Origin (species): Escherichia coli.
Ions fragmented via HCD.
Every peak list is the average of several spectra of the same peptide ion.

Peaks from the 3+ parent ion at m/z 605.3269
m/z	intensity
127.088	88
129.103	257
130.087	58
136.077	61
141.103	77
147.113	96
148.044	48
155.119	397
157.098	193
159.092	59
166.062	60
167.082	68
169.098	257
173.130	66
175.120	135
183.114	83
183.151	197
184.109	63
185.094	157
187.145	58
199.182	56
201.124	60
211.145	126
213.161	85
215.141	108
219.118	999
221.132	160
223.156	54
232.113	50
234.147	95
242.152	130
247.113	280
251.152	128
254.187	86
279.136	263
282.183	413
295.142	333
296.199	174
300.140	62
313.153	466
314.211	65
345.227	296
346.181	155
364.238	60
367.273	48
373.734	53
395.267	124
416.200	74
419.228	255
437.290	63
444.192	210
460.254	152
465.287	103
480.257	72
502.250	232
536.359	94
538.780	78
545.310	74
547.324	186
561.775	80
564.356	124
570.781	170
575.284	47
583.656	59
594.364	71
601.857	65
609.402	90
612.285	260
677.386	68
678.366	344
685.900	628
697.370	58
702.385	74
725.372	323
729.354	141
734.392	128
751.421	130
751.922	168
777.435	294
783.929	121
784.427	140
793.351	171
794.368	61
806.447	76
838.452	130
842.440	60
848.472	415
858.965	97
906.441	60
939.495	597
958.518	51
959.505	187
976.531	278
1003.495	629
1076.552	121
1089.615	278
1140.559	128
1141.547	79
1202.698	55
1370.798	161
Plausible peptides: {"PSQMPAILQAVMKGQSK": "99%"}
Molecular formula: C78H136N22O23S2; Calculated mass: 1812.9590 Da; Share of listed intensity explained: 45%; Bonds covered: 14 of 16
Peak assignments:
| m/z | ion |
|---|---|
| 685.900 | y13^2 |
| 313.153 | b3 |
| 848.472 | y8 |
| 282.183 | internal PAI |
| 678.366 | y6 |
| 295.142 | b3-H2O |
| 725.372 | b7 |
| 777.435 | y7 |
| 976.531 | y9 |
| 1089.615 | y10 |
| 612.285 | b6 |
| 129.103 | y1-H2O |
| 419.228 | y4 |
| 444.192 | b4 |
| 157.098 | a2 |
| 959.505 | y9-NH3 |
| 547.324 | y5 |
| 751.922 | y14^2 M+1 |
| 1370.798 | y13 |
| 185.094 | b2 |
| 751.421 | y14^2 |
| 838.452 | b8 |
| 395.267 | internal PAIL |
| 858.965 | y16^2 |
| 147.113 | y1 |
| 234.147 | y2 |
| 806.447 | y15-H2O^2 |
| 416.200 | a4 |
| 545.310 | y10^2 |
| 480.257 | y9-NH3^2 |
| 594.364 | internal PAILQA |
| 677.386 | y13-NH3^2 |
| 167.082 | b2-H2O |
| 601.857 | y11^2 |
| 300.140 | internal MPA |
| 130.087 | y1-NH3 |
| 697.370 | a7 |
| 1202.698 | y11 |
| 958.518 | y9-H2O |